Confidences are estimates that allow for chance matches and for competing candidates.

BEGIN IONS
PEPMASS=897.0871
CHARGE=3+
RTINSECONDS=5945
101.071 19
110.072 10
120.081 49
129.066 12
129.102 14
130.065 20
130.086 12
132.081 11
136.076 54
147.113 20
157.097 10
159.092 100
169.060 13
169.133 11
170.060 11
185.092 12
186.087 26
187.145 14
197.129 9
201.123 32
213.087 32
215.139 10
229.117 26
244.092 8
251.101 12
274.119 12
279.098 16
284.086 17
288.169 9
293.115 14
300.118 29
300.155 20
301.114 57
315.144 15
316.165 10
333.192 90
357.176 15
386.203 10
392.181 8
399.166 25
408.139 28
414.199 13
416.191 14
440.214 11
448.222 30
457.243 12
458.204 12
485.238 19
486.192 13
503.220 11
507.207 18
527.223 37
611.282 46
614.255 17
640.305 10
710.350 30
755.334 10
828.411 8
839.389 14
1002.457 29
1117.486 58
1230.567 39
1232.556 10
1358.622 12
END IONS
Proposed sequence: GQDLAFTLSPDWQIDYEVYDWK (99%)
Modified residues: none; Theoretical neutral mass: 2688.2384 Da; Cleavages seen: 14 of 21; Organism: Drosophila melanogaster; Neutral mass: 2688.239 Da
Peak assignments:
y1	147.113
y2	333.192
y3	448.222
y4	611.282
y5	710.350
y6	839.389
y7	1002.457
y8	1117.486
y9	1230.567
y10	1358.622
b2	186.087
b3	301.114
b4	414.199
b5	485.238
y1-H2O	129.102
y1-NH3	130.086
y2-NH3	316.165
b2-NH3	169.060
b3-NH3	284.086
a4	386.203
a5	457.243
internal SP-CO	157.097
internal SP	185.092
internal TL-CO	187.145
internal TL-H2O	197.129
internal LS	201.123
internal PD	213.087
internal TL	215.139
internal DL	229.117
internal QD	244.092
internal DY-CO	251.101
internal DY	279.098
internal YE	293.115
internal SPD	300.118
internal DLA	300.155
internal WQ	315.144
internal QDL	357.176
internal IDY	392.181
internal PDW	399.166
internal DYE	408.139
internal DYEV	507.207
internal PDWQ	527.223
internal PDWQI	640.305
internal PDWQID	755.334
immonium Q	101.071
immonium F	120.081
immonium Y	136.076
immonium W	159.092

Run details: Sample organism: Drosophila melanogaster. Digestion protease: trypsin. Tandem mass spectra were obtained on Q Exactive by means of HCD fragmentation.